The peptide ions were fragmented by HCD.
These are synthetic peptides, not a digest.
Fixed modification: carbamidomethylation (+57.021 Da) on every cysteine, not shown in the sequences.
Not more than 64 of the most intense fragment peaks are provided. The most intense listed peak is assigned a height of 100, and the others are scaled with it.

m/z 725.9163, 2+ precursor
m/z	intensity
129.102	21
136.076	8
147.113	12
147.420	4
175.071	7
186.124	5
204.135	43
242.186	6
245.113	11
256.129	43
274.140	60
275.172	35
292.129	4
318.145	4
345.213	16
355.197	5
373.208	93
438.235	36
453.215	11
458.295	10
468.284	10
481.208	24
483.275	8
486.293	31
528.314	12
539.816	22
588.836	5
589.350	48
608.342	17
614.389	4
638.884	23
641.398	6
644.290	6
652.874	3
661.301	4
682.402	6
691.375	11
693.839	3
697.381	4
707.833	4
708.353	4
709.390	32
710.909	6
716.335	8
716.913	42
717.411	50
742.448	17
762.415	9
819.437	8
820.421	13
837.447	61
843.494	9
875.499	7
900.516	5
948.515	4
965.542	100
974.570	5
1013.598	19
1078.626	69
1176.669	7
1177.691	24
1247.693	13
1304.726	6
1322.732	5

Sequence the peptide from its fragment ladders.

Converting the precursor at m/z 725.9163 (2+) to neutral mass gives 1449.818 Da.

Reading the y ions from the C-terminus, with water plus a proton (19.018) as the start:
y1 147.113: +128.095 = K
y2 204.135: +57.022 = G
y3 275.172: +71.037 = A
y4 438.235: +163.063 = Y
y6 608.342: +170.107 = a gap, perhaps A + V, or G + L/I
y7 709.390: +101.048 = T
y8 837.447: +128.057 = Q
y9 965.542: +128.095 = K
y10 1078.626: +113.084 = L/I
y11 1177.691: +99.065 = V
Difference between MH+ and the last y ion: 273.13 = a gap, perhaps C(+57.02) + L/I

b ladder, starting at 1.007 for a proton, read from the N-terminus:
b2 175.071: +174.064 = a mass that would fit S + S
b3 274.140: +99.069 = V
b4 373.208: +99.068 = V
b5 486.293: +113.085 = L/I
b6 614.389: +128.096 = K
b7 742.448: +128.059 = Q
b8 843.494: +101.046 = T
b9 900.516: +57.022 = G
b10 1013.598: +113.082 = L/I
b11 1176.669: +163.071 = Y
b12 1247.693: +71.024 = A
b13 1304.726: +57.033 = G
The last b ion falls 128.09 short of MH+ minus water, which corresponds to K

Result: [174.064]VVLKQTGLYAGK, incomplete where a mass is shown. Any L could be I.

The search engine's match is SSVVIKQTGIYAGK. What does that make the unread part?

Gap 174.064 -> SS (174.064)
The whole peptide comes to 1449.819 Da, against 1449.818 measured.

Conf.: confident
Fragment ions:
- 147.11: y1+
- 204.14: y2+
- 275.17: y3+
- 438.24: y4+
- 608.34: y6+
- 709.39: y7+
- 355.20: y7++
- 837.45: y8+
- 965.54: y9+
- 483.28: y9++
- 1078.63: y10+
- 539.82: y10++
- 1177.69: y11+
- 589.35: y11++
- 638.88: y12++
- 682.40: y13++
- 175.07: b2+
- 274.14: b3+
- 373.21: b4+
- 486.29: b5+
- 614.39: b6+
- 742.45: b7+
- 843.49: b8+
- 900.52: b9+
- 1013.60: b10+
- 1176.67: b11+
- 588.84: b11++
- 1247.69: b12+
- 1304.73: b13+
- 129.10: y1-H2O+
- 186.12: y2-H2O+
- 691.38: y7-H2O+
- 819.44: y8-H2O+
- 820.42: y8-NH3+
- 948.52: y9-NH3+
- 256.13: b3-H2O+
- 468.28: b5-H2O+
- 345.21: a4+
- 458.30: a5+
- 716.91: parent-H2O++
- 717.41: parent-NH3++
- 242.19: internal IK
- 292.13: internal YAG
- 136.08: imm. Y